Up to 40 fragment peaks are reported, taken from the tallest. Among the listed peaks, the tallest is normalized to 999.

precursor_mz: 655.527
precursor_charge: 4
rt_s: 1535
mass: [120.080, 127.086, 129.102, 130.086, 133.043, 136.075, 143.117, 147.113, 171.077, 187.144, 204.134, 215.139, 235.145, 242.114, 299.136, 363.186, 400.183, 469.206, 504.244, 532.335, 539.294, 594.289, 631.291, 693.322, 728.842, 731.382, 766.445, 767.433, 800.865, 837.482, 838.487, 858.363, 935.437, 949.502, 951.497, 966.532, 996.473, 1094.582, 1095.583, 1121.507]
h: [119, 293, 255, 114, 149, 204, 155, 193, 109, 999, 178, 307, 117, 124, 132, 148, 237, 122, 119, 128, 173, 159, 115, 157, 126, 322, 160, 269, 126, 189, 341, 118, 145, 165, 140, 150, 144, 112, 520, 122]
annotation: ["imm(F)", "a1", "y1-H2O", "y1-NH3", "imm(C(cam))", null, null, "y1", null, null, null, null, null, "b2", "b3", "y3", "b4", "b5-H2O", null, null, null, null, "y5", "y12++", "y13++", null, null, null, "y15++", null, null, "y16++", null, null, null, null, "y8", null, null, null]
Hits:
- [+57.0215]-PSGTSQC[+57.0215]EDGSAGGFQHLDMHSEK - 0.40
Neutral mass: 2618.079 Da

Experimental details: The sample material stems from Mus musculus. The sample: material: liver; extract: carbamyl-lysine peptide immunoenrichment. The protease here was trypsin. The instrument was Orbitrap Fusion Lumos, and the fragmentation method was HCD.